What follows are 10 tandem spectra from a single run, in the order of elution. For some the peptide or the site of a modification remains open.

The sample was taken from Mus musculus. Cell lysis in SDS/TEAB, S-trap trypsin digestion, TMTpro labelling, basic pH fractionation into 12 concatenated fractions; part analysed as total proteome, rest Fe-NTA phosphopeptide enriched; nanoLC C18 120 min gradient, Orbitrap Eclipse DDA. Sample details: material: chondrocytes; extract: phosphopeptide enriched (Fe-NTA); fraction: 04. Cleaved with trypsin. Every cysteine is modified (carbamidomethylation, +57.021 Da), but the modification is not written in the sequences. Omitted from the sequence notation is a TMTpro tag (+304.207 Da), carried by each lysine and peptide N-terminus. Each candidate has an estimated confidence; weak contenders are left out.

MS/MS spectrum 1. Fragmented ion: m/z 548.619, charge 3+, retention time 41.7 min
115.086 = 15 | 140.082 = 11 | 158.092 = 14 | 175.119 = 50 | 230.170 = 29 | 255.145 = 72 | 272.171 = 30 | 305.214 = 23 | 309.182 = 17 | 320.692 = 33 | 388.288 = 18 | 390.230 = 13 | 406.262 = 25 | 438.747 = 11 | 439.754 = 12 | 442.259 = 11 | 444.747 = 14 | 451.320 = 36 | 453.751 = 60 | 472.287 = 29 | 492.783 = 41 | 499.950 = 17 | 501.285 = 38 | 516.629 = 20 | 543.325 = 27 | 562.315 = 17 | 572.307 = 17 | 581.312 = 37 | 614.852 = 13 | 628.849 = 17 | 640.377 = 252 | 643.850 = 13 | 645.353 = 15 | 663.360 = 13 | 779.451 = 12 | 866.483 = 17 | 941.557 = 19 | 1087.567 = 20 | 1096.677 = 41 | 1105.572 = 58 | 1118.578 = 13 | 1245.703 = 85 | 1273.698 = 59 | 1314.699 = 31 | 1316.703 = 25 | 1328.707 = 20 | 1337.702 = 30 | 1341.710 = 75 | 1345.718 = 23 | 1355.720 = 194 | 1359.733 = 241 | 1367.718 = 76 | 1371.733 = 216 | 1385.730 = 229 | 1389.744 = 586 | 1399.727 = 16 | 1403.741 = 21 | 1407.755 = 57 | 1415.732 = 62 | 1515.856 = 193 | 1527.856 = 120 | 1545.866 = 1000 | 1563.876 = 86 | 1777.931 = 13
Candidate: TS(+79.97)STSRPASLPR [0.55]; else TSS(+79.97)TSRPASLPR [0.40]
Localization is not certain.
Precursor neutral mass: 1642.835 Da
Assigned peaks under the best match: 640.377 y6, 255.145 y2-NH3, 453.751 b6-H3PO4 2+, 175.119 y1, 492.783 y9 2+, 581.312 b9-H3PO4 2+, 320.692 y6 2+, 272.171 y2, 472.287 y4, 543.325 y5, 406.262 b1, 305.214 intact tag, 866.483 y8-NH3, 562.315 b3-H3PO4, 158.092 y1-NH3, 663.360 b4-H3PO4, 390.230 y7-NH3 2+, 779.451 y7-NH3, 442.259 y8 2+

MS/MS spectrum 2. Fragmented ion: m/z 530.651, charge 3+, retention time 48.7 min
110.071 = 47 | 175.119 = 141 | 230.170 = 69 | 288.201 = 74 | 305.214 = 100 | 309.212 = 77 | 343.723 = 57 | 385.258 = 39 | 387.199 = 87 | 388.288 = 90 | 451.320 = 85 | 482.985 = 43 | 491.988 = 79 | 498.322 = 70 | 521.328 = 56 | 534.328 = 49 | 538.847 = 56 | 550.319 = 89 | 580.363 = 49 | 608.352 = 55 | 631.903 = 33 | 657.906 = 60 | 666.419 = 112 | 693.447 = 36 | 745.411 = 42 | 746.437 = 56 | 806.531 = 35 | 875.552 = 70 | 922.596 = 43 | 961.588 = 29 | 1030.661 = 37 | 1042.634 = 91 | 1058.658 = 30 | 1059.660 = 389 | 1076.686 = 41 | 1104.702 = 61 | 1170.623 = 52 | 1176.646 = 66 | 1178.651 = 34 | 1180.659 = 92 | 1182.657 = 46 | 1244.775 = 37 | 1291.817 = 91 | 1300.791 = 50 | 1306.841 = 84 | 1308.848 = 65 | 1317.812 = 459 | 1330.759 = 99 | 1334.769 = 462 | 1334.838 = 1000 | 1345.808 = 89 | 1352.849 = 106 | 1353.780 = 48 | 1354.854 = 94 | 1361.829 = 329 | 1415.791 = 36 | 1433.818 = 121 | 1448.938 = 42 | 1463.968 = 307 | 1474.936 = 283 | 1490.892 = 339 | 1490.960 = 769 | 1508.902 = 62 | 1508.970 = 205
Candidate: RRS(+79.97)LLEK [0.55]; else RRS(+79.97)ILEK [0.35]
The sequence fits with Ile and with Leu.
Precursor neutral mass: 1588.931 Da
Assigned peaks under the best match: 305.214 intact tag, 451.320 y1, 309.212 b2 2+, 875.552 y5-H3PO4, 343.723 b3-H3PO4 2+, 521.328 b6-H3PO4 2+, 580.363 y2, 693.447 y3, 806.531 y4

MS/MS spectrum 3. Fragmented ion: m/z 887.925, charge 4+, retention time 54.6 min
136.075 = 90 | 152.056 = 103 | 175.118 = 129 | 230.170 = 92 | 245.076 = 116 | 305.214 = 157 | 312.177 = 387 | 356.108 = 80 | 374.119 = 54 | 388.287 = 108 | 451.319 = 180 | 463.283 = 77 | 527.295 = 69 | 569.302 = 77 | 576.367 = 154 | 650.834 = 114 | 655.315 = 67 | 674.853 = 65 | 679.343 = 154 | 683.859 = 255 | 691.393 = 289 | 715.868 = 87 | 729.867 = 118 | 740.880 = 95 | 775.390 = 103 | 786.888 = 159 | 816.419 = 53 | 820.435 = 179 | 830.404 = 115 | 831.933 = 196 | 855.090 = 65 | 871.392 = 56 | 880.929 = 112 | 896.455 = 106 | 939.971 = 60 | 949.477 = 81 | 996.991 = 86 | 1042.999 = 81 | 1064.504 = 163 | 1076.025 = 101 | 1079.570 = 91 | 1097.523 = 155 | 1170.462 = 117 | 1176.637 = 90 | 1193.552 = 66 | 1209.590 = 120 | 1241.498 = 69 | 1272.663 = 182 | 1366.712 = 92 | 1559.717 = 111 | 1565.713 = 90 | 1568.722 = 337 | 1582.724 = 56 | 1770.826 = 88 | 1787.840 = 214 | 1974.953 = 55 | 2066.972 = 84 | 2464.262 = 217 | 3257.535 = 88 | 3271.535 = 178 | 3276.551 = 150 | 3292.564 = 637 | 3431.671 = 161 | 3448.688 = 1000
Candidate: RGPNYTSGYGTNSELS(+79.97)NPSETESERK [0.90]
Precursor neutral mass: 3547.671 Da; Residues the ladder does not order: R1-G8, L15-S16, P18-E20, T21-R25
Assigned peaks: 683.859 y9 2+, 831.933 y12-H3PO4 2+, 451.319 y1, 786.888 b12 2+, 305.214 intact tag, 679.343 b10 2+, 729.867 b11 2+, 830.404 b13 2+, 650.834 b9 2+, 880.929 y12 2+, 896.455 y13-H3PO4 2+, 775.390 y11-H3PO4 2+, 1076.025 y17-H3PO4 2+, 740.880 y10 2+, 1366.712 y9, 136.075 immonium Y, 1770.826 b14-H2O, 996.991 y15-H3PO4 2+, 1042.999 b17-H3PO4 2+, 569.302 b8 2+, 527.295 y6 2+, 674.853 y9-H2O 2+, 939.971 y14-H3PO4 2+

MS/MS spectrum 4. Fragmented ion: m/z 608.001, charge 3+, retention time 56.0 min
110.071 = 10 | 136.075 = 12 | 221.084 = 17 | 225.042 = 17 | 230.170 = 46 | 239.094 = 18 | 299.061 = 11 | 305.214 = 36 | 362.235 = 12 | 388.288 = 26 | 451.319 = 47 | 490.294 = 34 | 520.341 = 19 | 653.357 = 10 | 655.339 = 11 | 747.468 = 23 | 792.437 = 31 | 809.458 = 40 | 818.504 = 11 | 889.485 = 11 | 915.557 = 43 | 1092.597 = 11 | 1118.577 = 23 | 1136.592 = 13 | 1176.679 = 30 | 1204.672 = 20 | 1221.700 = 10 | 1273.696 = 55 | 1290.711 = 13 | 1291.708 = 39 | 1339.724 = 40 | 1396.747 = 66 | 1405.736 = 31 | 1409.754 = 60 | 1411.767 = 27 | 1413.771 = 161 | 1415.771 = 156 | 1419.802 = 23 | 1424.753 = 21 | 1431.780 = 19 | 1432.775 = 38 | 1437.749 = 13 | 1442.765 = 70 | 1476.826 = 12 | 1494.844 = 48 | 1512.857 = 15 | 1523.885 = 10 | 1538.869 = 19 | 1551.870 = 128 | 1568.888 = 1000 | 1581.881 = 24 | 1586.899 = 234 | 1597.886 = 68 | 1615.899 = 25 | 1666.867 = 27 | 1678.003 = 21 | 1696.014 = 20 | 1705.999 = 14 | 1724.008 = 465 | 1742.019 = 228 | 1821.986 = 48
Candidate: GQYRPAGGLS(+79.97)K [0.90]
Precursor neutral mass: 1820.981 Da; Residues the ladder does not order: P5-L9
Assigned peaks: 1273.696 b10-H3PO4, 1821.986 parent, 451.319 y1, 915.557 y7-H3PO4, 809.458 b4, 305.214 intact tag, 490.294 b2, 792.437 b4-NH3, 1176.679 a9, 747.468 y5-H3PO4, 1204.672 b9, 520.341 y2-H3PO4, 136.075 immonium Y, 362.235 b1, 889.485 b5-NH3, 818.504 y6-H3PO4, 653.357 b3

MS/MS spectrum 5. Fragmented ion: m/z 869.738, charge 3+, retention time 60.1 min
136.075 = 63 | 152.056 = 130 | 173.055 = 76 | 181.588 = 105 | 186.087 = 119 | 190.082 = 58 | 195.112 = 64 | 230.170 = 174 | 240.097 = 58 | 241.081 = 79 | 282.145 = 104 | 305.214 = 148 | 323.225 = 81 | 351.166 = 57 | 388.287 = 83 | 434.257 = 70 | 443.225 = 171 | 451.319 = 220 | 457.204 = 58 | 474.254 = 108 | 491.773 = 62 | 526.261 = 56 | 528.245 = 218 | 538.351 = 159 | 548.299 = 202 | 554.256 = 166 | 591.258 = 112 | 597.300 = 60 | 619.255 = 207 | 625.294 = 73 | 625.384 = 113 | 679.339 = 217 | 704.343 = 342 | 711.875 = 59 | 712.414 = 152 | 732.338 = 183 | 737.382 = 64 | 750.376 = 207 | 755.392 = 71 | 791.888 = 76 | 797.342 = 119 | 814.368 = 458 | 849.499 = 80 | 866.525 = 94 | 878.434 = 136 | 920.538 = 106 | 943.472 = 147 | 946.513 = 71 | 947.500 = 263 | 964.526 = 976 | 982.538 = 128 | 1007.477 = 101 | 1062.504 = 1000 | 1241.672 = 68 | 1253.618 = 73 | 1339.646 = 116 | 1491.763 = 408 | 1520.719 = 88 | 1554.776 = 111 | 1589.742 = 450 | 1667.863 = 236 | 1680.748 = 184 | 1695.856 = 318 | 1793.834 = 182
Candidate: RRYSDPPT(+79.97)YCLPPSSGQANG [0.75]; else RRYS(+79.97)DPPTYCLPPSSGQANG [0.15]
Localization is not certain.
Precursor neutral mass: 2606.192 Da
Assigned peaks under the best match: 964.526 b5-H2O, 814.368 y9, 1695.856 b11-H3PO4, 679.339 b8 2+, 1680.748 b10, 1793.834 b11, 554.256 internal PPSSGQ, 305.214 intact tag, 982.538 b5, 797.342 y9-NH3, 1339.646 b8-H2O, 282.145 internal PPS, 1520.719 b9, 849.499 b4-H2O, 791.888 b10-H3PO4 2+, 173.055 y2-NH3, 434.257 b4 2+, 136.075 immonium Y, 491.773 b5 2+, 711.875 b9-H3PO4 2+, 457.204 internal PSSGQ, 190.082 y2

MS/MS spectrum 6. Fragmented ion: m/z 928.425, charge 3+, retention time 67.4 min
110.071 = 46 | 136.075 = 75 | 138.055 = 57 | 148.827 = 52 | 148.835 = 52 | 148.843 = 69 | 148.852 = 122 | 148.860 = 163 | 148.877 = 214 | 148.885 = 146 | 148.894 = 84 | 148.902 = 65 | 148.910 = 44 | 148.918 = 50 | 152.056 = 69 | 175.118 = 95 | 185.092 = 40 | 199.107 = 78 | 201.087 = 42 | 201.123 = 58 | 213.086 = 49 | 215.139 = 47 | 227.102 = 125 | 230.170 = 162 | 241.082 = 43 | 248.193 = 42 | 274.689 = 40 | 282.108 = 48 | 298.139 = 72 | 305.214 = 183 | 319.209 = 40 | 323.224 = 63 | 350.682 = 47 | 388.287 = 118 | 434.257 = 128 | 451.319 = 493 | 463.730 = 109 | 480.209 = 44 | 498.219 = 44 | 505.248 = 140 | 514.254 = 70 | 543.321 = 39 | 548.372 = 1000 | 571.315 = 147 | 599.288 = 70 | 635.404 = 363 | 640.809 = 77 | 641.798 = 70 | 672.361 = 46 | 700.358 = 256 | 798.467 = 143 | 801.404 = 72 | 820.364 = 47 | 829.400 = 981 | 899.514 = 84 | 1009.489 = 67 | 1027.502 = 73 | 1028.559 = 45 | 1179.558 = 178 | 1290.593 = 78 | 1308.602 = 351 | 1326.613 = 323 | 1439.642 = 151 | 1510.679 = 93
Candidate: EHEEPTTS(+79.97)EMAEETYSPK [0.65]; else EHEEPTT(+79.97)SEMAEETYSPK [0.30]
Localization is not certain.
Precursor neutral mass: 2782.253 Da
Assigned peaks under the best match: 548.372 y2, 829.400 b4, 451.319 y1, 635.404 y3, 1326.613 b9-H3PO4, 700.358 b3, 305.214 intact tag, 571.315 b2, 798.467 y4, 505.248 b6-H2O 2+, 434.257 b1, 227.102 internal EP, 463.730 b5 2+, 899.514 y5, 199.107 internal PT, 136.075 immonium Y, 1027.502 b6, 801.404 a4, 514.254 b6 2+, 599.288 b8-H3PO4 2+, 1009.489 b6-H2O, 350.682 b3 2+, 672.361 a3, 110.071 immonium H, 1028.559 y6, 201.087 internal AE, 185.092 internal SP, 274.689 y2 2+, 543.321 a2

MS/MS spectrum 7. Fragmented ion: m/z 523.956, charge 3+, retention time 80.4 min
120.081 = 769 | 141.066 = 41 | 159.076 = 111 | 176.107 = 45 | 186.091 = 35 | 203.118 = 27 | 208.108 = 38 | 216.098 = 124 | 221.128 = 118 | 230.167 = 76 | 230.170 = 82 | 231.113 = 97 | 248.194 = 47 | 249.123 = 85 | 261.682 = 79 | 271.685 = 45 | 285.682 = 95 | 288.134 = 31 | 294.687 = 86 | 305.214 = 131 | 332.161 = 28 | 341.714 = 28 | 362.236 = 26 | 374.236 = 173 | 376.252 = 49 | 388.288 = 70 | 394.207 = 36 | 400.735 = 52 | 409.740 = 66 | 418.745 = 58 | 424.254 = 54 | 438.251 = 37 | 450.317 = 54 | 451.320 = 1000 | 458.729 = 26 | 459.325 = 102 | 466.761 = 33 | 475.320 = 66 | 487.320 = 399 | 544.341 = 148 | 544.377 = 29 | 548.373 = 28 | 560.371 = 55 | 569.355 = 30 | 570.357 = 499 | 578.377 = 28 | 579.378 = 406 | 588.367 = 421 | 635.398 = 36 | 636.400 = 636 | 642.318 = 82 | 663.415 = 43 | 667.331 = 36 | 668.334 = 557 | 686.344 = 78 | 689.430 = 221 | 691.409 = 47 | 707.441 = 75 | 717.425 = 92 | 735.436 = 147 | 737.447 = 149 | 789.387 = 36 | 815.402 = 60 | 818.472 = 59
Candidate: S(+79.97)LTFTGGAK [0.99]
Precursor neutral mass: 1568.846 Da; Residues the ladder does not order: S1-T3
Assigned peaks: 451.320 y1, 120.081 immonium F, 636.400 y4, 668.334 b3-H2O, 588.367 b3-H3PO4, 579.378 y3, 487.320 b2-H3PO4, 737.447 y5, 735.436 b4-H3PO4, 305.214 intact tag, 216.098 internal TGG, 221.128 internal TF-CO, 159.076 internal TG, 231.113 internal TF-H2O, 249.123 internal TF, 261.682 y2 2+, 686.344 b3, 815.402 b4-H2O, 141.066 internal TG-H2O

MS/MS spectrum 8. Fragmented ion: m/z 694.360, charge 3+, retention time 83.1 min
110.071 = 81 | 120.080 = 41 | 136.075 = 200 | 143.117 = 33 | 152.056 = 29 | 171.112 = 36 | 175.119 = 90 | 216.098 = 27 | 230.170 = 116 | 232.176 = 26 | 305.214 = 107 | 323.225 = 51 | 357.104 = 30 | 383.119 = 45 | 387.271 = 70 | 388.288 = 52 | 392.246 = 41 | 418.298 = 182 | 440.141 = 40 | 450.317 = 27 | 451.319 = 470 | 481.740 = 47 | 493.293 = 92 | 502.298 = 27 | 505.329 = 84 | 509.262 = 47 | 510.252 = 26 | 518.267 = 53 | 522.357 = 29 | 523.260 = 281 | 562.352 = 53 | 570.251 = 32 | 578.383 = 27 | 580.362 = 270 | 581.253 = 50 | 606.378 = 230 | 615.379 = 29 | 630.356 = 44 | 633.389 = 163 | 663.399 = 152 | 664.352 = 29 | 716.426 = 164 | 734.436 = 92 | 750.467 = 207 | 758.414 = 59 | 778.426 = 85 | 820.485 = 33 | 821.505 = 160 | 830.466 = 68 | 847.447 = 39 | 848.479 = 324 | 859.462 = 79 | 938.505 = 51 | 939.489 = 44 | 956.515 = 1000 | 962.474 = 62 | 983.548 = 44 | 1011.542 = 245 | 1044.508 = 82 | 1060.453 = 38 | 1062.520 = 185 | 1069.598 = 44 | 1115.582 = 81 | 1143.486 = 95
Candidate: STLGDS(+79.97)DTVAGLEK [0.99]
Precursor neutral mass: 2080.058 Da; Residues the ladder does not order: S6-D7, T8-V9, G11-L12
Assigned peaks: 451.319 y1, 580.362 y2, 606.378 b3, 750.467 y4, 821.505 y5, 663.399 b4, 305.214 intact tag, 1143.486 b8-H2O, 493.293 b2, 778.426 b5, 962.474 b7-H3PO4, 562.352 y2-H2O, 392.246 b1, 847.447 b6-H3PO4, 1060.453 b7, 578.383 a3

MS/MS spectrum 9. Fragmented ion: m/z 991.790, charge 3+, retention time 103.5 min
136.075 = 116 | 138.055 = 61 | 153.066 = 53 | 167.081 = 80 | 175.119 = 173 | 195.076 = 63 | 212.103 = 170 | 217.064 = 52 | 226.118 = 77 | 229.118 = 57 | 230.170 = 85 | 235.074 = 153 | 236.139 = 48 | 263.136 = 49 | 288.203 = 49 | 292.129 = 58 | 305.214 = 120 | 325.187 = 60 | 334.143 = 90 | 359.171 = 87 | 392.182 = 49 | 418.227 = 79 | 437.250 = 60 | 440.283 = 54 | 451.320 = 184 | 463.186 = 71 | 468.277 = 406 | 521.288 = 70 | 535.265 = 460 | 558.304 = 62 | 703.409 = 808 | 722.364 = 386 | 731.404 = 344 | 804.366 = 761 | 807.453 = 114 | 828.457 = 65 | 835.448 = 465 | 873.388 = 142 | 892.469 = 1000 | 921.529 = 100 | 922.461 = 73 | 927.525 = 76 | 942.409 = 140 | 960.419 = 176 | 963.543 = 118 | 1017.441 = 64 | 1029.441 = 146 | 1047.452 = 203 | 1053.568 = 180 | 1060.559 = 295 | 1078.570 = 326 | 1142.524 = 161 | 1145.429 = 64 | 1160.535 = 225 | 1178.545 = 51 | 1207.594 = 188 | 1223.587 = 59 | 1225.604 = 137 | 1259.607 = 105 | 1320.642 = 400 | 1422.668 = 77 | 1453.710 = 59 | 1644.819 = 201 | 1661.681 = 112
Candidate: SESGGLGVSM(+15.99)VEYVLSSS(+79.97)PGDSCLR [0.98]
Precursor neutral mass: 2972.348 Da; Residues the ladder does not order: S1-E2, S3-G5, V8-S9, V11-E12, Y13-L15, S16-S18, P19-D21, S22-C23
Assigned peaks: 892.469 b7, 804.366 y7, 835.448 b6, 535.265 y4, 722.364 b5, 1078.570 b9, 1060.559 b9-H2O, 1160.535 y11-H3PO4, 1047.452 y10-H3PO4, 1207.594 b10-H2O, 960.419 y9-H3PO4, 175.119 y1, 235.074 internal SM(+15.99), 873.388 y8-H3PO4, 1225.604 b10, 305.214 intact tag, 136.075 immonium Y, 807.453 a6, 1259.607 y12-H3PO4, 334.143 internal VSM(+15.99), 1422.668 y13-H3PO4, 463.186 internal SM(+15.99)VE, 521.288 b2, 1145.429 y10, 1453.710 b12, 229.118 internal VE, 217.064 internal SM(+15.99)-H2O, 288.203 y2, 392.182 internal VEY

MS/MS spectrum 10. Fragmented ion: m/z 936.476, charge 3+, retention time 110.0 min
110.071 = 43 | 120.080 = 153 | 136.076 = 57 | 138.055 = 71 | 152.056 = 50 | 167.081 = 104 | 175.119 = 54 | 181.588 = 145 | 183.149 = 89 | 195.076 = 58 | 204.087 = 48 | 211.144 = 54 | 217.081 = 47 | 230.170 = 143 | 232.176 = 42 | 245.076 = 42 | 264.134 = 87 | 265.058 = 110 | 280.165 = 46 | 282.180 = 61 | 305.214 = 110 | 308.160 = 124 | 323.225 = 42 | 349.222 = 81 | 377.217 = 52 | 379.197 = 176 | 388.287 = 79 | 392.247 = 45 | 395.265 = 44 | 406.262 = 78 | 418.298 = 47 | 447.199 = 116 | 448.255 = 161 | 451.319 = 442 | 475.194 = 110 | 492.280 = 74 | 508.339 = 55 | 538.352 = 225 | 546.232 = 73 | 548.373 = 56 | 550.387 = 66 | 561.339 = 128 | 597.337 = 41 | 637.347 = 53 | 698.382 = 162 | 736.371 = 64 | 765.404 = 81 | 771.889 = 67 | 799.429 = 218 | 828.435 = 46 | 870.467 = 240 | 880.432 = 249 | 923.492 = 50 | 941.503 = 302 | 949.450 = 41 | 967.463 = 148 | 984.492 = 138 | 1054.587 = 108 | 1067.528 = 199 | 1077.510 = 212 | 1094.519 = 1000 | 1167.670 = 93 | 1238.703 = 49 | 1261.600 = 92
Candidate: TSGSQDSQPS(+79.97)PLALLAATCSK [0.95]
Precursor neutral mass: 2806.406 Da; Residues the ladder does not order: S2-S4, Q8-L12
Assigned peaks: 451.319 y1, 941.503 y6, 880.432 b6, 870.467 y5, 538.352 y2, 799.429 y4, 1077.510 b8-H2O, 698.382 y3, 967.463 b7, 305.214 intact tag, 475.194 internal PS(+79.97)PL, 1054.587 y7, 1167.670 y8, 1261.600 b10-H3PO4, 765.404 b5, 406.262 b1, 546.232 internal PS(+79.97)PLA, 282.180 internal PLA, 637.347 b4, 923.492 y6-H2O, 1238.703 y9, 395.265 internal PLAL, 949.450 b7-H2O